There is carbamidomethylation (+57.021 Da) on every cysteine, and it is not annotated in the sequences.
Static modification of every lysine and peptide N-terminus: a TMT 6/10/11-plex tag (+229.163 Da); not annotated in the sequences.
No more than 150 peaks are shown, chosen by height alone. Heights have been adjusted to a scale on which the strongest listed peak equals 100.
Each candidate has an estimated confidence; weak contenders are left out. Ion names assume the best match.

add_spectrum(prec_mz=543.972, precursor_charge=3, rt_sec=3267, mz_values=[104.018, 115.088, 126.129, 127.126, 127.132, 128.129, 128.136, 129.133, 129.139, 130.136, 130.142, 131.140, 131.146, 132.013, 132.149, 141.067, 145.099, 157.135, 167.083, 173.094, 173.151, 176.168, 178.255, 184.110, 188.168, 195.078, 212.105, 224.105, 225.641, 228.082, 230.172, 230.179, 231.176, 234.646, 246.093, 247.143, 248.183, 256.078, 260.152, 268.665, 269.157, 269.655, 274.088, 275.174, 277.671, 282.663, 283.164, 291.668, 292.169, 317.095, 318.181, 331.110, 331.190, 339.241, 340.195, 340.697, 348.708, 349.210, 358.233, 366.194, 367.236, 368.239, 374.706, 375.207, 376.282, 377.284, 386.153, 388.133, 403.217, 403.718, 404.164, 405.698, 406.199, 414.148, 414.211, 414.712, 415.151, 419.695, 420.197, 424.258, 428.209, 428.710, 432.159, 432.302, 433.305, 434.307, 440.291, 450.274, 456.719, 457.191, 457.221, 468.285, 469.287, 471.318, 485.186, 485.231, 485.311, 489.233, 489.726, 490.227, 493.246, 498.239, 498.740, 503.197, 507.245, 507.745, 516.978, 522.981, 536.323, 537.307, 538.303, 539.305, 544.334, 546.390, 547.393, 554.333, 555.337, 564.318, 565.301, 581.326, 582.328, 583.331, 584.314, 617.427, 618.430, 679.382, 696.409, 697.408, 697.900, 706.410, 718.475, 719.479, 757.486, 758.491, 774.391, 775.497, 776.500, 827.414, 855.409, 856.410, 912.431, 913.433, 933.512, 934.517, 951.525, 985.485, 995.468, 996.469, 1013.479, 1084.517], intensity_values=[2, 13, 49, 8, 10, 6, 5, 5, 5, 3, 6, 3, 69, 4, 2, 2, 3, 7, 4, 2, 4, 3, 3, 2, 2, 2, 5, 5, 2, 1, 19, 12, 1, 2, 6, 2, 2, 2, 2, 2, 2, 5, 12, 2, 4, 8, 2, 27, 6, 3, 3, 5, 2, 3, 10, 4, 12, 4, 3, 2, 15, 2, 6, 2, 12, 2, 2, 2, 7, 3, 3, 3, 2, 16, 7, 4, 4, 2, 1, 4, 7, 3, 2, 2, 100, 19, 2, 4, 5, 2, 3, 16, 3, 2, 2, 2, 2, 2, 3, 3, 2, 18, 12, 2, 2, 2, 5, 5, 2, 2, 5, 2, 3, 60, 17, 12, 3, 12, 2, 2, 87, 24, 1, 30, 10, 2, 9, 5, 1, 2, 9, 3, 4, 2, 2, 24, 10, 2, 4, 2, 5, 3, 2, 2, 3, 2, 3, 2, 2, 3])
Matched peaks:
| m/z | ion |
|---|---|
| 376.282 | y1 +K |
| 433.305 | y2 +G |
| 546.390 | y3 +L |
| 617.427 | y4 +A |
| 718.475 | y5 +T |
| 775.497 | y6 +G |
| 367.236 | b1 +H |
| 468.285 | b2 +T |
| 234.646 | b2²⁺ |
| 582.328 | b3 +N |
| 291.668 | b3²⁺ |
| 855.409 | b5 +P(ox)C |
| 428.209 | b5²⁺ |
| 912.431 | b6 +G |
| 456.719 | b6²⁺ |
| 1013.479 | b7 +T |
| 507.245 | b7²⁺ |
| 1084.517 | b8 +A |
| 757.486 | y6-H2O |
| 450.274 | b2-H2O |
| 225.641 | b2-H2O²⁺ |
| 564.318 | b3-H2O |
| 565.301 | b3-NH3 |
| 282.663 | b3-H2O²⁺ |
| 419.695 | b5-NH3²⁺ |
| 995.468 | b7-H2O |
| 498.239 | b7-H2O²⁺ |
| 339.241 | a1 |
| 440.291 | a2 |
| 554.333 | a3 |
| 827.414 | a5 |
| 985.485 | a7 |
| 538.303 | p-NH3³⁺ |
| 145.099 | int TA-CO |
| 173.094 | int TA |
| 246.093 | int P(ox)C-CO |
| 274.088 | int P(ox)C |
| 331.110 | int P(ox)CG |
| 388.133 | int NP(ox)C |
| 432.159 | int P(ox)CGT |
| 503.197 | int P(ox)CGTA |
| 230.172 | intact tag |
| 126.129 | reporter ion |
| 127.126 | reporter ion |
| 127.132 | reporter ion |
| 128.129 | reporter ion |
| 128.136 | reporter ion |
| 129.133 | reporter ion |
| 129.139 | reporter ion |
| 130.136 | reporter ion |
| 130.142 | reporter ion |
| 131.140 | reporter ion |
| 131.146 | reporter ion |
| 132.149 | reporter ion 13C |
| 231.176 | intact tag 13C |
| 283.164 | b3-H2O²⁺ 13C |
| 292.169 | b3²⁺ 13C |
| 368.239 | b1 13C |
| 377.284 | y1 13C |
| 420.197 | b5-NH3²⁺ 13C |
| 428.710 | b5²⁺ 13C |
| 434.307 | y2 13C |
| 457.221 | b6²⁺ 13C |
| 469.287 | b2 13C |
| 498.740 | b7-H2O²⁺ 13C |
| 507.745 | b7²⁺ 13C |
| 547.393 | y3 13C |
| 555.337 | a3 13C |
| 583.331 | b3 13C |
| 618.430 | y4 13C |
| 719.479 | y5 13C |
| 758.491 | y6-H2O 13C |
| 776.500 | y6 13C |
| 856.410 | b5 13C |
| 913.433 | b6 13C |
| 996.469 | b7-H2O 13C |
Proposed peptide: HTNP(ox)CGTALGK
Certainty: likely, 75%
Neutral mass: 1628.894 Da

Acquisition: Organism(s): Desulfitobacterium hafniense DCB-2. Experimental condition: strain: DCB-2; material: cells; extract: OFF-Gel peptide fraction; fraction: 11. The sample was digested using trypsin. The instrument was Orbitrap Fusion Lumos, and the fragmentation method was HCD.